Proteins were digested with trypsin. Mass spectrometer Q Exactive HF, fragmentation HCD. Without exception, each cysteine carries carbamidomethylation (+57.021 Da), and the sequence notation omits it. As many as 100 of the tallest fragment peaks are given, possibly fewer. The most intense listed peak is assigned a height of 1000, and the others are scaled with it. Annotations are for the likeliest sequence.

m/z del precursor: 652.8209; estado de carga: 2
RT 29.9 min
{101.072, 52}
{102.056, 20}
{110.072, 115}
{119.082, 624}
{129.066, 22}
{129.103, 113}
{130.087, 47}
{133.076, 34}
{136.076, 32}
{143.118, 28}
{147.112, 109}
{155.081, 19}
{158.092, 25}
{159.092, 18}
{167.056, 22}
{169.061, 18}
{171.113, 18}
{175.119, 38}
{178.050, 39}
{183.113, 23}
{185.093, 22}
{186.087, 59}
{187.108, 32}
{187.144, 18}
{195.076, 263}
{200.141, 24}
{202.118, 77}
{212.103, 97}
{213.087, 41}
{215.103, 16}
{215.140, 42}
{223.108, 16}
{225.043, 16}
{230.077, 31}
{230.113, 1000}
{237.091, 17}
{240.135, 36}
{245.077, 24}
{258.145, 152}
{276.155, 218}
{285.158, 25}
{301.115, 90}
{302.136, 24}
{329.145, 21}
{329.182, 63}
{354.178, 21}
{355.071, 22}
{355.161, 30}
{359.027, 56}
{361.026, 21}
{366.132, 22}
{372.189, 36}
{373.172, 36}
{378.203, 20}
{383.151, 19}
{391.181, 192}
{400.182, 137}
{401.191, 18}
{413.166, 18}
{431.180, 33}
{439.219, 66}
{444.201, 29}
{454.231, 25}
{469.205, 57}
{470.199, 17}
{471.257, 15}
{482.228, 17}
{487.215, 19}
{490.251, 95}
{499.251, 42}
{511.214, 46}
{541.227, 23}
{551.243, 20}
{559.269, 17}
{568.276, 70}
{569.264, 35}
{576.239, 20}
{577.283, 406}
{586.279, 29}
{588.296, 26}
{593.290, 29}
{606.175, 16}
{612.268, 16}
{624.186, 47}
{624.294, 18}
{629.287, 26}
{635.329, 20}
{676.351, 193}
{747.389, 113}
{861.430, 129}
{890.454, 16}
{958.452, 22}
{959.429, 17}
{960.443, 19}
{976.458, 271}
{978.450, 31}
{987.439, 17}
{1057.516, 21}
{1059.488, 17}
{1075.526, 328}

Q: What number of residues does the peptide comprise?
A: 12 residues.

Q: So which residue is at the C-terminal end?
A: Lysine, written K.

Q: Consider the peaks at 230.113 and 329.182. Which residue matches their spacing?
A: Gap: 99.069 | Match: valine (V) | Residue mass: 99.068

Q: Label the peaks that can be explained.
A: b2 230.113 | y5 577.283 | y10 1075.526 | y9 976.458 | y2 276.155 | y6 676.351 | y3 391.181 | y2-18 258.145 | int. VN[+0.9840]NA 400.182 | y8 861.430 | y7 747.389 | y1-18 129.103 | y1 147.112 | b2-18 212.103 | y4 490.251 | int. N[+0.9840]NA 301.115 | a2 202.118 | b3 329.182 | int. NA 186.087 | Q immonium 101.072 | y1-17 130.087 | b2-17 213.087 | y3-18 373.172 | int. NAVS 372.189 | int. SVDE 431.180 | int. VS 187.108 | int. N[+0.9840]N 230.077 | y11-18(2+) 593.290 | int. AV-28 143.118 | b6 629.287 | int. NA-28 158.092 | int. NAV 285.158 | int. SVD 302.136 | int. DE 245.077 | b5-17 541.227 | y9-18 958.452 | int. VN[+0.9840]N 329.145 | y10-18 1057.516 | E immonium 102.056 | int. AV 171.113 | y9-17 959.429 | y5-18 559.269 | b6-17 612.268 | int. VN[+0.9840] 215.103

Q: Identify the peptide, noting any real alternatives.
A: TQVN[+0.9840]NAVSVDEK
Estimated confidence: very high
Alternative assignments: nothing close

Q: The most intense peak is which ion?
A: At m/z 230.113 the ion is b2, which denotes the first 2 residues (TQ), charge 1+.

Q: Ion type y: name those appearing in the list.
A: y1, y2, y3, y4, y5, y6, y7, y8, y9 and y10.

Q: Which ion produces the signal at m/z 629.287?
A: m/z 629.287 = b6; the first 6 residues (TQVNNA), charge 1+.

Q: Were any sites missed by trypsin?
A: No missed cleavages.